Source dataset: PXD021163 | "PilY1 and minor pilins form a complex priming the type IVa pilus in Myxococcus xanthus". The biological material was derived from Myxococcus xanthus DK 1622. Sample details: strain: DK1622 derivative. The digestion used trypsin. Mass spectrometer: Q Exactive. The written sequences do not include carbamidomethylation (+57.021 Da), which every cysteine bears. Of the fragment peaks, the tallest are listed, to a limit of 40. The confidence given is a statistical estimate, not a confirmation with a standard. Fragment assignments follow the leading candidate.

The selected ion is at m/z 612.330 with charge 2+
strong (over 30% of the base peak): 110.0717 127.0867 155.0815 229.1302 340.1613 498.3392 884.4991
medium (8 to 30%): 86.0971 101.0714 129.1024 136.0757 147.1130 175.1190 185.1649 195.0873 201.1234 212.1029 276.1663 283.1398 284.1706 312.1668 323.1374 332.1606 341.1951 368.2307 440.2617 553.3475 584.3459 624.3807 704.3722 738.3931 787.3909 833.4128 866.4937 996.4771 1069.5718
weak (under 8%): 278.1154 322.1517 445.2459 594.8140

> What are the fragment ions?
86.0971 = Imm-L/I | 101.0714 = Imm-Q | 110.0717 = Imm-H | 127.0867 = a2+ | 129.1024 = y1-H2O+ | 136.0757 = Imm-Y | 147.1130 = y1+ | 155.0815 = b2+ | 195.0873 = GH internal | 212.1029 = b3+ | 283.1398 = PGQ internal | 284.1706 = y2+ | 312.1668 = a4+ | 322.1517 = b4-H2O+ | 323.1374 = b4-NH3+ | 332.1606 = PYA internal | 340.1613 = b4+ | 341.1951 = y3+ | 440.2617 = y4+ | 445.2459 = PYAL internal | 553.3475 = y5+ | 624.3807 = y6+ | 884.4991 = y8+ | 1069.5718 = y10+

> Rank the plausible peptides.
* GPGQPYALVGHK (99%)